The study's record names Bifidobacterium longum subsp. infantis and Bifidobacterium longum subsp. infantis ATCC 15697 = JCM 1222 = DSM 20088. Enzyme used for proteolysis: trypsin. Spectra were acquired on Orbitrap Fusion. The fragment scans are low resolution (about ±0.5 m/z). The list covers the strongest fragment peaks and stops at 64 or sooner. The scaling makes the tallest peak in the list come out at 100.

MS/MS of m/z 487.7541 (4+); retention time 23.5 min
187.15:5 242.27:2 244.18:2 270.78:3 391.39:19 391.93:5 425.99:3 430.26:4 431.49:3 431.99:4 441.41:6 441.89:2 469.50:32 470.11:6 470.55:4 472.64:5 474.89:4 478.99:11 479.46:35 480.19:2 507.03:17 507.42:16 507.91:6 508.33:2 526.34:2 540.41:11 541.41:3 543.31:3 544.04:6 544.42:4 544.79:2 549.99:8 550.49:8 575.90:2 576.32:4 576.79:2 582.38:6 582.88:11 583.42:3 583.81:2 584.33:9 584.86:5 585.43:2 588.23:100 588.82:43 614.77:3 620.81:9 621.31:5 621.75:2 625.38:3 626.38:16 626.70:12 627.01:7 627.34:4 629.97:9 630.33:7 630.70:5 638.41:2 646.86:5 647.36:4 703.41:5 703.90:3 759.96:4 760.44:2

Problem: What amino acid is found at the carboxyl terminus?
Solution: Lysine (K)

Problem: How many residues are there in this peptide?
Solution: The peptide has 18 residues.

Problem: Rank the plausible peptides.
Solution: ADNEILQMHDLKPAPGAK, 99%

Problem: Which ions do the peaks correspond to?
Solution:
b2	187.15
y8++	391.39
b4	430.26
y13+++	469.50
y14+++	507.03
y6	540.41
y6 isotope	541.41
b5	543.31
y11++	582.88
b10++	584.33
y16+++	588.23
y17+++	626.38
y12++	646.86
y13++	703.41
y14++	759.96

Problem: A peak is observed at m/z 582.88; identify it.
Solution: m/z 582.88: y11++, the last 11 residues (MHDLKPAPGAK), charge 2+.

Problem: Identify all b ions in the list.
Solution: b2, b4, b5 and b10.

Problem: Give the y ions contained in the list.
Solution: y6, y8, y11, y12, y13, y14, y16 and y17.